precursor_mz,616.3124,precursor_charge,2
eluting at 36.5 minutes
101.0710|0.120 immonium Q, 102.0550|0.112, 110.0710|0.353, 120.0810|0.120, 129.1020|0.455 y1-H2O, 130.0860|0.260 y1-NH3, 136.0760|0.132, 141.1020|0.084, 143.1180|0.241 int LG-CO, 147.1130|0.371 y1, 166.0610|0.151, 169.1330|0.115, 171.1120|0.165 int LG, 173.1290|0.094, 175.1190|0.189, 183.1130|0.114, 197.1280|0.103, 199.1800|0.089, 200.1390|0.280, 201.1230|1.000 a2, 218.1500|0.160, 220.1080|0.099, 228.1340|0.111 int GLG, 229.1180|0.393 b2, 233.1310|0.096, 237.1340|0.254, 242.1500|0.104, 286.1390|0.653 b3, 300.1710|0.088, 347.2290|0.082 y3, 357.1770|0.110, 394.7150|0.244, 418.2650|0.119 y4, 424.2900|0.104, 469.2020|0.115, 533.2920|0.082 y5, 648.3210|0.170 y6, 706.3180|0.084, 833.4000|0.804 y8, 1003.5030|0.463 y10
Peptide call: DLGLGQDDASIK - 99%
Mods: none | Elemental formula: C51H86N14O21 | Measured neutral mass: 1230.610 Da

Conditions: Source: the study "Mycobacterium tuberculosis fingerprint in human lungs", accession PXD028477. Species listed for the study: Homo sapiens and Mycobacterium tuberculosis H37Rv. Recorded for this sample: material: exhaled breath condensate; extract: total protein, trypsin digest. The proteins were cleaved with trypsin. Spectrometer: Q Exactive HF-X.